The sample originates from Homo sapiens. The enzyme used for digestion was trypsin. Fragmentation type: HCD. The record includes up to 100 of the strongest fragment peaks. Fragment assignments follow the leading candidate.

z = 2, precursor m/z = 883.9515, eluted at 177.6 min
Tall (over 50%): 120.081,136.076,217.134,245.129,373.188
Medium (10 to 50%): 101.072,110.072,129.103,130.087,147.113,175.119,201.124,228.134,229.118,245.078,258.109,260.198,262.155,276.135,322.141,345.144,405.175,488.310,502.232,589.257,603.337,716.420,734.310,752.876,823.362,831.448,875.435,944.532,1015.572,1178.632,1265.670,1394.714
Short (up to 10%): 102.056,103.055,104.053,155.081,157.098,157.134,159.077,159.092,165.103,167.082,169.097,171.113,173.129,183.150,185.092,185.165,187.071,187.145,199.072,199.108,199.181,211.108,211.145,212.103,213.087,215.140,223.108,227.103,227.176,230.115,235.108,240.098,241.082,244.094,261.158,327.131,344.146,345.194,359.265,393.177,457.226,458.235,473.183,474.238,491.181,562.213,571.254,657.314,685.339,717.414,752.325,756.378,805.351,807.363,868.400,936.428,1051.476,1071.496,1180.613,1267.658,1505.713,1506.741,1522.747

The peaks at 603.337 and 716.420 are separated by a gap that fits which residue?
Difference 113.083, in line with leucine or isoleucine (L/I) (residue mass 113.084).

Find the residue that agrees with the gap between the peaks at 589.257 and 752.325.
A difference of 163.068 is observed; it matches tyrosine (Y), residue mass 163.063.

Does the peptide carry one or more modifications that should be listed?
No, none to report.

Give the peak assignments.
147.113 is y1, 260.198 is y2, 359.265 is y3, 488.310 is y4, 603.337 is y5, 716.420 is y6, 831.448 is y7, 944.532 is y8, 1015.572 is y9, 1178.632 is y10, 1265.670 is y11, 1394.714 is y12, 245.129 is b2, 373.188 is b3, 502.232 is b4, 589.257 is b5, 752.325 is b6, 823.362 is b7, 1051.476 is b9, 129.103 is y1-18, 130.087 is y1-17, 752.876 is y13-18(2+), 571.254 is b5-18, 734.310 is b6-18, 805.351 is b7-18, 217.134 is a2, 345.194 is a3, 474.238 is a4, 875.435 is p-17(2+), 201.124 is int. LD-28, 229.118 is int. LD, 230.115 is int. QE-28, 235.108 is int. YA, 240.098 is int. QE-18, 245.078 is int. DE, 258.109 is int. QE, 276.135 is int. FQ, 322.141 is int. SYA, 327.131 is int. QES-18, 344.146 is int. DLD, 345.144 is int. QES, 405.175 is int. FQE, 101.072 is Imm-Q, 102.056 is Imm-E, 120.081 is Imm-F, 136.076 is Imm-Y

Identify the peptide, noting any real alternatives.
PFQESYALDLDEVIK
Conf.: confident

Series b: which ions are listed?
b2, b3, b4, b5, b6, b7 and b9.

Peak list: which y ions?
y1, y2, y3, y4, y5, y6, y7, y8, y9, y10, y11 and y12.

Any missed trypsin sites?
No site was missed.

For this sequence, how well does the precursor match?
The theoretical m/z is 883.9460, which gives an error of +6.2 ppm.